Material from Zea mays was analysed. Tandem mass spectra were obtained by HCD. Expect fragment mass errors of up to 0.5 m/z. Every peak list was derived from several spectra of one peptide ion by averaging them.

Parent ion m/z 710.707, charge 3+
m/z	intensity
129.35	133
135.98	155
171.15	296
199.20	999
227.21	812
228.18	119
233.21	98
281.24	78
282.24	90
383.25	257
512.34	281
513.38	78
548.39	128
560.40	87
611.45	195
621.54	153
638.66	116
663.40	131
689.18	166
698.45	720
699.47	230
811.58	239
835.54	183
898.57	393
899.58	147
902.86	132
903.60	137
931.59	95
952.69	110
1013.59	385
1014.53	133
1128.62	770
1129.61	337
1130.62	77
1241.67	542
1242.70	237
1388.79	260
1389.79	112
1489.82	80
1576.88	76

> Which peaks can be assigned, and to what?
383.25 [y3 +HAR] | 512.34 [y4 +E] | 611.45 [y5 +V] | 698.45 [y6 +S] | 811.58 [y7 +I] | 898.57 [y8 +S] | 1013.59 [y9 +D] | 1128.62 [y10 +D] | 1241.67 [y11 +L] | 621.54 [y11++] | 1388.79 [y12 +F] | 1489.82 [y13 +T] | 1576.88 [y14 +S] | 902.86 [y16++ +VE] | 952.69 [y17++ +V] | 227.21 [b2 +IL] | 199.20 [a2] | 513.38 [y4 M+1] | 699.47 [y6 M+1] | 899.58 [y8 M+1] | 1014.53 [y9 M+1] | 1129.61 [y10 M+1] | 1242.70 [y11 M+1] | 1389.79 [y12 M+1]

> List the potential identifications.
#1 ILVVESTFLDDSISVEHAR (confidence 0.99)

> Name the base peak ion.
The signal at m/z 199.20 corresponds to a2, namely the first 2 residues (IL), charge 1+, minus CO.

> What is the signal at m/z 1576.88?
That peak, m/z 1576.88, is y14: the last 14 residues (STFLDDSISVEHAR), charge 1+.

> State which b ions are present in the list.
b2.

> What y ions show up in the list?
y3, y4, y5, y6, y7, y8, y9, y10, y11, y12, y13, y14, y16 and y17.